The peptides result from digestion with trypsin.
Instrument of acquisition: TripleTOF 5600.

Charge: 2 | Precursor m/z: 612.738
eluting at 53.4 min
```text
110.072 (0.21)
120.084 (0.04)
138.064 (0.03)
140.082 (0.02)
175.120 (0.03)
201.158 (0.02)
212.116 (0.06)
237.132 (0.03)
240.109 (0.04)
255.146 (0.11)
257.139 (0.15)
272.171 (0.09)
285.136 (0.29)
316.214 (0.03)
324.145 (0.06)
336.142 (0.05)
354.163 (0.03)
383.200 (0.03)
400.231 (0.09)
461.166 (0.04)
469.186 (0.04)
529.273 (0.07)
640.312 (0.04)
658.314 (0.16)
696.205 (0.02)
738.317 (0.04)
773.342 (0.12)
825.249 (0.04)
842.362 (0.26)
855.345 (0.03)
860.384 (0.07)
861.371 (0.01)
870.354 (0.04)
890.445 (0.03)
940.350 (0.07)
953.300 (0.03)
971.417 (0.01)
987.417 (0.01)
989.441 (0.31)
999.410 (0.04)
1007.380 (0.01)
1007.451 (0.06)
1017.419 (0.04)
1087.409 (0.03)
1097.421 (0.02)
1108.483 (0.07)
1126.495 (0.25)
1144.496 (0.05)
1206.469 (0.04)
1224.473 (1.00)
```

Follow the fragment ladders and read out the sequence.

The neutral mass calculated from the precursor m/z 612.738 and charge 2+ is 1223.461 Da.

y series read C-terminus first; origin at water plus a proton (19.018):
y1 175.120: +156.102 = R
y2 272.171: +97.051 = P
y3 400.231: +128.060 = Q
y4 529.273: +129.042 = E
y5 658.314: +129.041 = E
y6 773.342: +115.028 = D
y7 940.350: +167.008 = S(+79.97)
y8 1087.409: +147.059 = F
From the end of the y ladder to the whole peptide (MH+): 137.06 = H

Beginning at a proton (1.007), read the b ions from the N-terminus:
b2 285.136: +284.129 = perhaps F + H (order unknown)
b ion 696.205: +411.069 = residues not identified by this step
b ion 825.249: +129.044 = E
b ion 953.300: +128.051 = Q
Step from the last b ion to MH+ less water: 253.16 = perhaps P + R (order unknown)

Match: HFS[Phospho]DEEQPR, calculated mass 1223.461 Da.

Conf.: secure, 99%
Matched peaks: y1 175.120, y2 272.171, y3 400.231, y4 529.273, y5 658.314, y6 773.342, y7 940.350, y8 1087.409, b2 285.136, b5 696.205, b6 825.249, b7 953.300, y2-NH3 255.146, y3-NH3 383.200, y5-H2O 640.312, y7-H3PO4 842.362, y8-H3PO4 989.441, b3-H3PO4 354.163, b4-H3PO4 469.186, a2 257.139, precursor 1224.473, imm H 110.072